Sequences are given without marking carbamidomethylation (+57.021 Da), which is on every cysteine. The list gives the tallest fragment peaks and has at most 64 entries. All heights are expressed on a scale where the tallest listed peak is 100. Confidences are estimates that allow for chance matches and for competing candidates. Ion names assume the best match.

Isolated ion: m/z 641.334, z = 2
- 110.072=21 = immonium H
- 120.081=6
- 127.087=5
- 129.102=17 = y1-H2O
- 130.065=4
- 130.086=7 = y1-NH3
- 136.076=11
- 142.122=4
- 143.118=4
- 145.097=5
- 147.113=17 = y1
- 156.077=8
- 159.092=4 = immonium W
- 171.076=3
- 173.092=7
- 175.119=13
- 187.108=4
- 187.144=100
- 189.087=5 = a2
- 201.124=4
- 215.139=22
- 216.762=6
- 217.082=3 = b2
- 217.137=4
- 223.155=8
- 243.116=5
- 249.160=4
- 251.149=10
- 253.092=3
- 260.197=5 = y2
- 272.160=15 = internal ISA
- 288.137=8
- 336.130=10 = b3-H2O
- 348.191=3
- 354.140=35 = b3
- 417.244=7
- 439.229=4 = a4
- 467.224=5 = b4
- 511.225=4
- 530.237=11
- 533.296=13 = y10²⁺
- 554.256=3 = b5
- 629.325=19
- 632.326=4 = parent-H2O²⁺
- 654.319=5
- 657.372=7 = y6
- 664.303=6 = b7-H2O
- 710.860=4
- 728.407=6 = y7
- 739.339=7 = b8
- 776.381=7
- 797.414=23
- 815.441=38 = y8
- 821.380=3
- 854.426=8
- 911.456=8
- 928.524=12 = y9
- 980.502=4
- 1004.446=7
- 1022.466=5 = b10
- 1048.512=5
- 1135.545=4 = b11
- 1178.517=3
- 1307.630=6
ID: TDHISAGGPWLK (confidence 0.99)
Backbone bonds with an ion: 8 of 11; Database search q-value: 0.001; From protein: Aconitate hydratase, mitochondrial (A0A0F7SWH2); Position in protein: 593-604; Termini: one end was not made by the enzyme; Order not fixed by the main ion series: T1-D2, P9-W10

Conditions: Species of origin: Phaffia rhodozyma. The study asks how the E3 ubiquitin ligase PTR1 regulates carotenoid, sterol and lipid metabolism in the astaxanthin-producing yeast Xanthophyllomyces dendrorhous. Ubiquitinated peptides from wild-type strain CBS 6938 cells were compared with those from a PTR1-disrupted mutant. Experimental condition: strain: CBS 6938; genotype: wild type; material: cells; time: 12 h culture; extract: K-ε-GG ubiquitin remnant peptide enrichment. Digested with trypsin. Mass spectrometer: Q Exactive HF-X. Fragmentation method: HCD.